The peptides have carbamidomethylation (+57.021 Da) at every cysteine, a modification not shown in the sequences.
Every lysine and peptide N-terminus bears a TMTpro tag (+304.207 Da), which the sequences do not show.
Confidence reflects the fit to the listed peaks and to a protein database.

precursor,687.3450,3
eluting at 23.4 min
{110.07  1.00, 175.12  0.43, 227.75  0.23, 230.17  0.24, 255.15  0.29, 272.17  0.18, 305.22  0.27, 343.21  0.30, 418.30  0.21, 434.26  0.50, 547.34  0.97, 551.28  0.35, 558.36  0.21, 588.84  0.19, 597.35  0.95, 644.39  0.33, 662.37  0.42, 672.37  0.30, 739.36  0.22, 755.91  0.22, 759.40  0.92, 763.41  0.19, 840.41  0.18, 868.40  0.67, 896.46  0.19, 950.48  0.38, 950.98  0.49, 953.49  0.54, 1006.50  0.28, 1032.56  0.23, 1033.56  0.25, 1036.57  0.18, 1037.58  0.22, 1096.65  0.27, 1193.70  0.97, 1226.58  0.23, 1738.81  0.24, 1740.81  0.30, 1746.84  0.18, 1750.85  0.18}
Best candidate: LEDTAGDTGHSSLEAPR
ID confidence: 99%
Other possibilities: none close
PTMs: only the fixed ones; Molecular formula: C79[13C]7H139N23[15N]2O33; Calculated monoisotopic mass: 2059.0143 Da; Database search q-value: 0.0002; Organism: Homo sapiens; Observed mass: 2059.013 Da; Residues whose order the peaks leave open: G6-D7, S12-E14
Peaks accounted for:
* 110.07 = imm(H)
* 175.12 = y1
* 255.15 = y2-NH3
* 272.17 = y2
* 305.22 = whole tag
* 343.21 = y3
* 418.30 = b1
* 547.34 = b2
* 662.37 = b3
* 672.37 = y6
* 759.40 = y7
* 763.41 = b4
* 896.46 = y8
* 953.49 = y9
* 1006.50 = b7
* 1226.58 = y12

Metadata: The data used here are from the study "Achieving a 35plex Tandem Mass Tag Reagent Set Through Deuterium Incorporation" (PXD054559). Source organism: Homo sapiens. Sample details: material: cells. Enzyme used for proteolysis: trypsin. The spectra were recorded with HCD fragmentation.